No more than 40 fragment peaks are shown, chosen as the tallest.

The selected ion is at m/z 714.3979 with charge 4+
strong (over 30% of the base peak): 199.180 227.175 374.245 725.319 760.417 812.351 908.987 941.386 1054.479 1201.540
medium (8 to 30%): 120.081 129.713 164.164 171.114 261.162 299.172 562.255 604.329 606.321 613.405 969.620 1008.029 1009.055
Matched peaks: 171.114 -> internal IG, 199.180 -> a2, 227.175 -> b2, 299.172 -> internal AIN, 604.329 -> y6, 606.321 -> y19+++, 760.417 -> y8, 908.987 -> y19++, 1008.029 -> y21++
Likeliest peptide: LILTTAINPTPAGEGKTTTTIGVADALSK (prob. 0.60)
Observed mass: 2853.562 Da
Likely interfering peptide: LLFLESYSGGADR, charge 2, m/z 714.36; its peaks: 374.245 -> b3, 562.255 -> y6, 725.319 -> y7, 812.351 -> y8, 1054.479 -> y10, 1201.540 -> y11

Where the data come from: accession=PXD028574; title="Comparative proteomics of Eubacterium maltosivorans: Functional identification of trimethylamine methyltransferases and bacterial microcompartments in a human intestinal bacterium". The biological material was derived from Eubacterium maltosivorans. Cleaved with trypsin. The instrument in this experiment was Orbitrap Exploris 480; ions were fragmented by HCD.